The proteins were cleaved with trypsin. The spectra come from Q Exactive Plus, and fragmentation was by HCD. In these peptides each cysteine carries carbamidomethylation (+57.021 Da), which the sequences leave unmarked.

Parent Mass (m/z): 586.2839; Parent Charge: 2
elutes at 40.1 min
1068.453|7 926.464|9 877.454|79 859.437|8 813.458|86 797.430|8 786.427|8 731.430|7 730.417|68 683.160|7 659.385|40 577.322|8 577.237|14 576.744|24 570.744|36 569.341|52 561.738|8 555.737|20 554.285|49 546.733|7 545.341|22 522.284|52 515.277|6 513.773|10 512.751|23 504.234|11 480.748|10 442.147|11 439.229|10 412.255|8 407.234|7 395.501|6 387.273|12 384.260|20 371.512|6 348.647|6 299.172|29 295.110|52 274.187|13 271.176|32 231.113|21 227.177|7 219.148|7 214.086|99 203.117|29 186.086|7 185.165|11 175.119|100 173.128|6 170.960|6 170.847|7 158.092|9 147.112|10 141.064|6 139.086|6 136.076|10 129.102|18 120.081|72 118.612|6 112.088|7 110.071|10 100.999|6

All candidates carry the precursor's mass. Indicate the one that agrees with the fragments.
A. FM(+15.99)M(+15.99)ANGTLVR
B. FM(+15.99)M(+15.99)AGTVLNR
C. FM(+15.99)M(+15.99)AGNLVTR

Answer: A
Matched b and y ion counts: 11 for A, 8 for B and 8 for C.

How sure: 99%
Ions assigned:
ion	m/z
Imm-R-NH3	112.09
Imm-F	120.08
y1-NH3	158.09
y1	175.12
b2-CH4SO	231.11
y2	274.19
b2	295.11
y3	387.27
y8-CH4SO++	407.23
y8++	439.23
b3	442.15
y9-CH4SO++	480.75
y9-NH3++	504.23
y9++	512.75
y5	545.34
parent-CH4SO++	554.29
y6	659.39
y7	730.42
y8-CH4SO	813.46
y8-H2O	859.44
y8	877.45